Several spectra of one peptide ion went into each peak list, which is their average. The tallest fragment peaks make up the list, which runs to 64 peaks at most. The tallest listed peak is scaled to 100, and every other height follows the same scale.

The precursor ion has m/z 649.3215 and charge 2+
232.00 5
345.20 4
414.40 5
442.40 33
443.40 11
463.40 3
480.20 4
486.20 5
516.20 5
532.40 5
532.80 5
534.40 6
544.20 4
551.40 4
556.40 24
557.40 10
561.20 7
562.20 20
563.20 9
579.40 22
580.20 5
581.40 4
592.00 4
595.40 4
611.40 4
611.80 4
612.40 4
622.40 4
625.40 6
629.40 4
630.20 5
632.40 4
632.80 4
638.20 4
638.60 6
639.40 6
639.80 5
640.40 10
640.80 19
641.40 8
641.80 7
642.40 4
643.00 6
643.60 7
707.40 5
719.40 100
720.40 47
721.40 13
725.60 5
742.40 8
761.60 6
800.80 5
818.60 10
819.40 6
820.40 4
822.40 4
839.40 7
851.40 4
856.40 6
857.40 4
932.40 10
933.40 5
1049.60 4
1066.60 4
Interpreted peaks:
y3	345.20
y4	442.40
y4 M+1	443.40
b4	480.20
y5	556.40
y5 M+1	557.40
b5-NH3	562.20
b5-NH3 M+1	563.20
b5	579.40
precursor-H2O++	640.40
y6	719.40
y6 M+1	720.40
b6	742.40
y7	818.60
y7 M+1	819.40
b7-NH3	839.40
b7	856.40
b7 M+1	857.40
y8	932.40
y8 M+1	933.40
b9-NH3	1049.60
b9	1066.60
Top candidate: FSMNVYNPLGR
Certainty: confident
Modifications: none | Molecular formula: C58H88N16O16S | Intensity explained: 61% | Order not shown by the fragments: F1-M3, G10-R11

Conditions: The sample was prepared from Danio rerio. Precursors were fragmented using CID. The fragment scans are low resolution (about ±0.5 m/z).